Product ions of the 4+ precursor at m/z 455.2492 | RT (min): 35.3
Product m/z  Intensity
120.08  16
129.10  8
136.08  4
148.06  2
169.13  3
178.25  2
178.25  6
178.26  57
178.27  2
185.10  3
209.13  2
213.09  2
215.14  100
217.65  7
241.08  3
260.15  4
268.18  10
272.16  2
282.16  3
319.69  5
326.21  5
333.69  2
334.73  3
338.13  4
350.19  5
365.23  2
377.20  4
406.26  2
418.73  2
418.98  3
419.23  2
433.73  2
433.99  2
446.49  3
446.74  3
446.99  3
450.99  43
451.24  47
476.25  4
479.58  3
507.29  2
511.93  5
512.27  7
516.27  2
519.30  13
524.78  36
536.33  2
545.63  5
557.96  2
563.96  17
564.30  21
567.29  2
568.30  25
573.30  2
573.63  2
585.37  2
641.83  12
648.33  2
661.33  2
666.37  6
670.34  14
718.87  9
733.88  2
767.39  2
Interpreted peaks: 148.06 [y1] | 648.33 [y6] | 476.25 [y8++] | 524.78 [y9++] | 350.19 [y9+++] | 568.30 [y10++] | 641.83 [y11++] | 670.34 [y12++] | 718.87 [y13++] | 479.58 [y13+++] | 767.39 [y14++] | 511.93 [y14+++] | 563.96 [y15+++] | 536.33 [b5] | 516.27 [y9-NH3++] | 661.33 [y12-H2O++] | 268.18 [b2-NH3] | 365.23 [b3-NH3] | 519.30 [b5-NH3] | 260.15 [b5-NH3++] | 666.37 [b6-NH3] | 333.69 [b6-NH3++] | 377.20 [b7-NH3++] | 450.99 [precursor-NH3++++] | 120.08 [immonium F] | 451.24 [precursor-NH3++++ iso1] | 512.27 [y14+++ iso1] | 564.30 [y15+++ iso1]
Likeliest peptide: KRPPGFSPFRSSRIGE
Estimated probability: 0.99
Molecular formula: C81H128N26O22
Explained intensity: 55%
Source protein: Kininogen-1 (KNG1, P01042)
Location: 380-395
Protein's organism: Homo sapiens
Residues whose order the peaks leave open: F9-R10, S11-G15

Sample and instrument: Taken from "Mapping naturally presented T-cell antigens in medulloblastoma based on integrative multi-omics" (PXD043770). The origin of the sample is Homo sapiens. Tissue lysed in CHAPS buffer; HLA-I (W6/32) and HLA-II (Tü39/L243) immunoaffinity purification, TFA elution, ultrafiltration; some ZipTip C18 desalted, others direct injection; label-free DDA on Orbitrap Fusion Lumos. Conditions of this sample: material: brain tumor tissue; clinical group: medulloblastoma; extract: HLA class II immunoprecipitation (Tü39 and L243). Protease digestion: not performed. Note that the data were acquired on Orbitrap Fusion Lumos with HCD fragmentation.